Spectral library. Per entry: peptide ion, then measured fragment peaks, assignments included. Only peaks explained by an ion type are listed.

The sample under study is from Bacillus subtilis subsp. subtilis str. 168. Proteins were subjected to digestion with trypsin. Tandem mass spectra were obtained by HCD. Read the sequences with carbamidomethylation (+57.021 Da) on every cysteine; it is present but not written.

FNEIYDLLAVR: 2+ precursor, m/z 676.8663
120.081 95 immonium F
136.077 8 immonium Y
175.119 18 y1
234.125 15 a2
244.093 18 int. NE
245.093 20 b2-NH3
262.119 54 b2
274.186 4 y2
345.225 19 y3
357.179 5 int. NEI
374.135 16 b3-NH3
391.162 43 b3
392.183 10 int. IYD
458.311 6 y4
571.392 48 y5
686.421 32 y6
849.488 100 y7
962.565 31 y8
1091.606 25 y9
Reliability: 0.99